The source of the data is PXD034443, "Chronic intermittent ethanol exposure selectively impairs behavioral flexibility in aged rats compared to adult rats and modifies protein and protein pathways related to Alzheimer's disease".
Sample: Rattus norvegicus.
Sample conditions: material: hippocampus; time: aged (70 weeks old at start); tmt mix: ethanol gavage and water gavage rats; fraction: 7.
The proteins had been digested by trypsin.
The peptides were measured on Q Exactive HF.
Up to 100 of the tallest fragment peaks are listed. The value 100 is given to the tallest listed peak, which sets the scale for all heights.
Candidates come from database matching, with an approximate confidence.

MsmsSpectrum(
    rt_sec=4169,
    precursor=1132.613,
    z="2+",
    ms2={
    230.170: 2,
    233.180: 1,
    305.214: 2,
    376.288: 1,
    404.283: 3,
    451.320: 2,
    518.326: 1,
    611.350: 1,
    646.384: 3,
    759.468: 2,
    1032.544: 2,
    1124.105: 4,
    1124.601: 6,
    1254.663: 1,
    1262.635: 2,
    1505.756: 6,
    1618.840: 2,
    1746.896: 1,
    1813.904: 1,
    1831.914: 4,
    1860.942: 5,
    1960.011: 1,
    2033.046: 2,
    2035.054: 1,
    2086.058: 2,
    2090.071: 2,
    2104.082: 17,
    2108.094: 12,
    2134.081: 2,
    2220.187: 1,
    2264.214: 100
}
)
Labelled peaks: 451.320 y1 +K[TMTpro]; 611.350 y2 +C[Carbamidomethyl]; 1262.635 y8; 1505.756 y11 +GSV; 1618.840 y12 +I; 1746.896 y13 +Q; 1860.942 y14 +N; 404.283 b1 +[TMTpro]-V; 518.326 b2 +N; 646.384 b3 +Q; 759.468 b4 +I; 1254.663 b9; 1813.904 b14; 376.288 a1; 1124.105 prec-NH3²⁺; 2264.214 prec; 305.214 cleaved tag; 1124.601 prec-NH3²⁺+i
Proposed sequence: [TMTpro]-VNQIGSVTESLQAC[Carbamidomethyl]K[TMTpro] and a sodium ion in place of a proton (+21.982 Da), position not fixed by the fragments (60%); or [TMTpro]-VNQIGSVTESIQAC[Carbamidomethyl]K[TMTpro], carrying a sodium ion in place of a proton (+21.982 Da) at an undetermined site (30%)